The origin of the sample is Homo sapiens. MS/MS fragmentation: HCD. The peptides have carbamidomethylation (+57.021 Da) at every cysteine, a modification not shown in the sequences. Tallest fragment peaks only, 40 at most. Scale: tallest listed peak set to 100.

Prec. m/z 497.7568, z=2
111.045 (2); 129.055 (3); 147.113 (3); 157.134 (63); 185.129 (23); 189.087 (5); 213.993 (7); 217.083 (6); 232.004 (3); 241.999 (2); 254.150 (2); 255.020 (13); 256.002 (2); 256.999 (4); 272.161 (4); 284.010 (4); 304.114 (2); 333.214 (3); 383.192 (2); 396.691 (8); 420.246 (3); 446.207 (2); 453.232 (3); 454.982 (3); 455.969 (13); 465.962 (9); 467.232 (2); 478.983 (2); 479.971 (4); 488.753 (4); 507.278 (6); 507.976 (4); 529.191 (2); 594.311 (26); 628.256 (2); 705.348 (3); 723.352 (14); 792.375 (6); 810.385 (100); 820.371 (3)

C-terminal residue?
Lysine [K].

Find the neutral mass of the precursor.
It comes to 993.499 Da, via (m/z − 1.00728) × 2.

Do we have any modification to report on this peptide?
Negative.

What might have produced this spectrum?
ALSESSSSVK
P(correct): 99%

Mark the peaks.
* 810.385 = y8+
* 157.134 = a2+
* 594.311 = y6+
* 185.129 = b2+
* 723.352 = y7+
* 396.691 = y8-H2O++
* 217.083 = int(SE)
* 792.375 = y8-H2O+
* 507.278 = y5+
* 189.087 = int(SE-CO)
* 488.753 = parent-H2O++
* 272.161 = b3+
* 420.246 = y4+
* 453.232 = y9-H2O++
* 333.214 = y3+
* 147.113 = y1+
* 705.348 = y7-H2O+
* 254.150 = b3-H2O+
* 383.192 = b4-H2O+
* 304.114 = int(SES)

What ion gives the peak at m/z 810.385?
Ion y8+ is the peak at m/z 810.385: the last 8 residues (SESSSSVK), charge 1+.

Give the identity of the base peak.
m/z 810.385 represents y8+, namely the last 8 residues (SESSSSVK), charge 1+.

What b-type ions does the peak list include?
b2 and b3.

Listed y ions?
y1, y3, y4, y5, y6, y7 and y8.